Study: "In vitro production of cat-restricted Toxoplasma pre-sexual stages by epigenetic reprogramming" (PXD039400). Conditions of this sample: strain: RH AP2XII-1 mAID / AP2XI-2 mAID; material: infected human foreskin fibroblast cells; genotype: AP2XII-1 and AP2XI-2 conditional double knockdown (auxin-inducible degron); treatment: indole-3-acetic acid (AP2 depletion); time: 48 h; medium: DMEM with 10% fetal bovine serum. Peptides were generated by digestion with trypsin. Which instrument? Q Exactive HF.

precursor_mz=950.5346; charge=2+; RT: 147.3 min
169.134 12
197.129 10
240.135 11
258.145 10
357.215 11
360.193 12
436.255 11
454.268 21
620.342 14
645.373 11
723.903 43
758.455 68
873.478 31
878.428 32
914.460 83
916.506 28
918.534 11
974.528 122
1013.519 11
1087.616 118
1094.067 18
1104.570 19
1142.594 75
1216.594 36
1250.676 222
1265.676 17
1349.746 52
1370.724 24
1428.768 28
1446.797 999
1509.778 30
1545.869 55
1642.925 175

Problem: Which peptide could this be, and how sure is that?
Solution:
* EKPVPVYLTDLQTGAIR [99%]

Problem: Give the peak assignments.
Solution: 169.134 int PV-28; 197.129 int PV; 240.135 b2-18; 258.145 b2; 360.193 int PVY; 436.255 b4-18; 454.268 b4; 645.373 y6; 723.903 y13^2+; 758.455 y7; 873.478 y8; 974.528 y9; 1087.616 y10; 1250.676 y11; 1349.746 y12; 1446.797 y13; 1545.869 y14; 1642.925 y15